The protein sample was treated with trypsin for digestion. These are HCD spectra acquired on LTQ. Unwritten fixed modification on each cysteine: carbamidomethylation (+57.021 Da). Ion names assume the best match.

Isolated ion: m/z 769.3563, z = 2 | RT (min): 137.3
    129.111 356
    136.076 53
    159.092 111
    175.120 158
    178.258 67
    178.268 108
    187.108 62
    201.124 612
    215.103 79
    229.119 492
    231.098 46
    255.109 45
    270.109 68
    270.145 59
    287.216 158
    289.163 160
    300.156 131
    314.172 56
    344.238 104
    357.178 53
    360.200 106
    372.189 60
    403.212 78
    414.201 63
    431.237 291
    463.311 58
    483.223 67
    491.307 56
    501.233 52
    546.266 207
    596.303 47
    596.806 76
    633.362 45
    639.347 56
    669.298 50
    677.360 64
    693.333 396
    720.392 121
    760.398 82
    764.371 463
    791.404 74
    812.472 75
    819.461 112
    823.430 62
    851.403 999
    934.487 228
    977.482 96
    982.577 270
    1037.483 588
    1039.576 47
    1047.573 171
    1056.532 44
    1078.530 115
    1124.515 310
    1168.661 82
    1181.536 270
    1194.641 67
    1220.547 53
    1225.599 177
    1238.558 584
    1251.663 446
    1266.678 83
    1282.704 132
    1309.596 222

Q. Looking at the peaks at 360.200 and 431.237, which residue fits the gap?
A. Subtraction gives 71.037, which matches the residue mass of alanine (A) (71.037).

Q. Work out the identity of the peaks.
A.
175.120	y1 +R
289.163	y3 +GG
360.200	y4 +A
431.237	y5 +A
546.266	y6 +D
693.333	y7 +F
764.371	y8 +A
851.403	y9 +S
1037.483	y10 +W
1124.515	y11 +S
1181.536	y12 +G
1238.558	y13 +G
1309.596	y14 +A
229.119	b2 +DL
300.156	b3 +A
357.178	b4 +G
414.201	b5 +G
501.233	b6 +S
1220.547	y13-H2O
483.223	b6-H2O
669.298	b7-H2O
201.124	a2
159.092	imm(W)

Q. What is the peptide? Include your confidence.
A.
* DLAGGSWSAFDAAGGR [99%]

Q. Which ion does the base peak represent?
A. Assignment for m/z 851.403: y9, i.e. the last 9 residues (SAFDAAGGR), charge 1+.